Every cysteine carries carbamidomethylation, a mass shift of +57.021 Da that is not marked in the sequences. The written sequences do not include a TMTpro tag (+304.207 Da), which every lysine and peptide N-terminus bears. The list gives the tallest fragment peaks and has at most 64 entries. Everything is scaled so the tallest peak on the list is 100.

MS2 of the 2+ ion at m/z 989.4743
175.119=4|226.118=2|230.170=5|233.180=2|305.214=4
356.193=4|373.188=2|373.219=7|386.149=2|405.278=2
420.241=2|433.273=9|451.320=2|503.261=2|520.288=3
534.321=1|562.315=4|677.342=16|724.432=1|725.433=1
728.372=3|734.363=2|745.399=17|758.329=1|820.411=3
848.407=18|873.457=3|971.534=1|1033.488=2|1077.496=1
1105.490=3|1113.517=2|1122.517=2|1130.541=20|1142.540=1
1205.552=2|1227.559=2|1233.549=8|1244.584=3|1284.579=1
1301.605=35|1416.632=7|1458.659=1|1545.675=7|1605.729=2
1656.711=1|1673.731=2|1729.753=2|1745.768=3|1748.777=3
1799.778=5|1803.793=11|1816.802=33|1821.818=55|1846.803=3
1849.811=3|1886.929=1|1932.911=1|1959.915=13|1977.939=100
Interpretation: QEDGNPCQPQFPTR (99%)
Modified residues: only the fixed ones | Molecular formula: C77[13C]7H129N23[15N]2O28S | Error: +0.3 ppm | Bonds covered: 11 of 13 | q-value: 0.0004
Peak assignments: 1977.94 [precursor+]; 1301.61 [y11+]; 1130.54 [y9+]; 848.41 [b5+]; 745.40 [y6+]; 677.34 [b3+]; 433.27 [b1+]; 1233.55 [b8+]; 373.22 [y3+]; 1416.63 [y12+]; 1545.68 [y13+]; 356.19 [y3-NH3+]; 562.32 [b2+]; 175.12 [y1+]; 305.21 [cleaved tag]; 520.29 [y4+]; 820.41 [a5+]; 873.46 [y7+]; 1105.49 [b7+]; 728.37 [y6-NH3+]; 1244.58 [y10+]; 405.28 [a1+]; 734.36 [b4+]; 226.12 [internal-QP]; 373.19 [internal-PQF]; 1227.56 [y10-NH3+]; 386.15 [internal-PCQ]; 503.26 [y4-NH3+]; 1205.55 [a8+]; 1113.52 [y9-NH3+]; 1605.73 [b11+]; 1033.49 [y8+]; 1458.66 [b10+]; 534.32 [a2+]; 1284.58 [y11-NH3+]; 758.33 [internal-PCQPQF]; 1077.50 [a7+]

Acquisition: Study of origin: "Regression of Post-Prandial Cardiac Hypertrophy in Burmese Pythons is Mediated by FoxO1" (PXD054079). The sample material stems from Python bivittatus. Sample details: material: heart ventricle tissue; mixed: pooled feeding timepoints (TMT multiplex). Cleaved with trypsin. Measurements were performed with Q Exactive HF-X as the instrument. Multiply charged fragments may be listed at their singly charged m/z, since the data were charge-deconvoluted.